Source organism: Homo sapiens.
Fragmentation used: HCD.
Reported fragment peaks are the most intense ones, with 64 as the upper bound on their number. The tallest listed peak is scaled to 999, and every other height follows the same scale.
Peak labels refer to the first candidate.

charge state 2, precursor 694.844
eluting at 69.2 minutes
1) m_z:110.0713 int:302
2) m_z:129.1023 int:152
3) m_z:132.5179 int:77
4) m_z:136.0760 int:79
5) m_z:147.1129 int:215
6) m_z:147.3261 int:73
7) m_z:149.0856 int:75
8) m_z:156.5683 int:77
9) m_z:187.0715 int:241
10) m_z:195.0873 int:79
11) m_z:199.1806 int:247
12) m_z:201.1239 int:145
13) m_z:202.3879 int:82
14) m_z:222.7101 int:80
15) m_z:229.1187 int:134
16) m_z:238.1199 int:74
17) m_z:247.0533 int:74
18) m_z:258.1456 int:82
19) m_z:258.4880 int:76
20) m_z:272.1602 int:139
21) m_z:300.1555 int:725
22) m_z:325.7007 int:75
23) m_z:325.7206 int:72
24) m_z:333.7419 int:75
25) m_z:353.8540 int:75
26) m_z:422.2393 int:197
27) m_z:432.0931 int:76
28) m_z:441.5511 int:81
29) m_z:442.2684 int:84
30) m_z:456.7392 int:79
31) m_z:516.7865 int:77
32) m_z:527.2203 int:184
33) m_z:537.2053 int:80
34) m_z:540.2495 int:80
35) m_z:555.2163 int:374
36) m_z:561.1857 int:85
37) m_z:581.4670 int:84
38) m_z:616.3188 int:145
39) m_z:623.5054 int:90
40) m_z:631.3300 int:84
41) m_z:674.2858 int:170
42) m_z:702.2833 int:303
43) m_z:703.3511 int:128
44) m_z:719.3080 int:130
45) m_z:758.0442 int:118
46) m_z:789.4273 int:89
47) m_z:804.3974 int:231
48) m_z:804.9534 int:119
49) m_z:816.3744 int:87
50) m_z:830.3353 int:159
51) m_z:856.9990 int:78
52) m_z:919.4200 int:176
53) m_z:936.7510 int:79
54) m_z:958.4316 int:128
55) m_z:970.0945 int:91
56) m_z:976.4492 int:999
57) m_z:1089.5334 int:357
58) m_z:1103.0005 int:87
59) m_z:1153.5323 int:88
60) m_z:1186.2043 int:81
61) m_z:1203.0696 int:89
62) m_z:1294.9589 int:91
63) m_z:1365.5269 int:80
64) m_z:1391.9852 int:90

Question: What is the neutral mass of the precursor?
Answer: 1387.673 Da, the result of (m/z minus 1.00728) times 2.

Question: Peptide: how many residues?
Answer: 13 amino acid residues.

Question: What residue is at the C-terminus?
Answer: Lysine, written K.

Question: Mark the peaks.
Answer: 147.11 (y1 +K) | 422.24 (y3 +FQ) | 616.32 (y5 +GH) | 703.35 (y6 +S) | 804.40 (y7 +T) | 919.42 (y8 +D) | 976.45 (y9 +G) | 1089.53 (y10 +I) | 187.07 (b2 +AD) | 300.16 (b3 +I) | 129.10 (y1-H2O) | 258.15 (y2-NH3) | 958.43 (y9-H2O) | 272.16 (a3) | 195.09 (int(GH)) | 201.12 (int(DI-CO)) | 229.12 (int(DI)) | 110.07 (imm(H))

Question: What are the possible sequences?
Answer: ADIIGDTSGHFQK 99%

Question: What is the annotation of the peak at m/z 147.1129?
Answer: The peak at m/z 147.1129 comes from y1, that is, the last residue (K), charge 1+.

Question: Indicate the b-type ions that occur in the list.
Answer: b2 and b3.

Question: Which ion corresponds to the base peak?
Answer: The signal at m/z 976.4492 is annotated y9: the last 9 residues (GDTSGHFQK), charge 1+.

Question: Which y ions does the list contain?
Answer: y1, y3, y5, y6, y7, y8, y9 and y10.